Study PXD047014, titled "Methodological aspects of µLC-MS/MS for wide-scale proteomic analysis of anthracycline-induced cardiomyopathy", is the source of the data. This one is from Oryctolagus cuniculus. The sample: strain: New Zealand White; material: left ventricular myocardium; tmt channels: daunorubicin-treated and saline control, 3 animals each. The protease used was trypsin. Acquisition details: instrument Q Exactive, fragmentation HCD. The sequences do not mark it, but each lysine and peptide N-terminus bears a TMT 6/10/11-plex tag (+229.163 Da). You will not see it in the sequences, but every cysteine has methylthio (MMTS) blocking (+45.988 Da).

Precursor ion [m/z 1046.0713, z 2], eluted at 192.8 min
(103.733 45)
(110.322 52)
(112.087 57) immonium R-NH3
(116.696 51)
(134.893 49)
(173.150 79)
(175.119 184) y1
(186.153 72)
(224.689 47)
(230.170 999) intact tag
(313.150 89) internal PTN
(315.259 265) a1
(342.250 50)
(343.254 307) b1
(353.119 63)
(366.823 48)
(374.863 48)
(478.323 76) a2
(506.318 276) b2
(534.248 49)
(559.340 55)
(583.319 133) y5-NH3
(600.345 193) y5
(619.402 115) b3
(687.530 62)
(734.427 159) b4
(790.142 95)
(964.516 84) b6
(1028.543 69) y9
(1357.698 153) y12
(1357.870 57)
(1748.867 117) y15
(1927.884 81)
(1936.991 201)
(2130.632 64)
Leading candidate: IYIDETVNSNIPTNLR
Confidence: 0.99
Modifications: only the fixed ones | Elemental formula: C89[13C]4H152N23[15N]O30 | Calculated monoisotopic mass: 2090.1211 Da | Intensity explained: 72% | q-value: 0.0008 | Residues the ladder does not order: E5-T6, N8-I11, P12-L15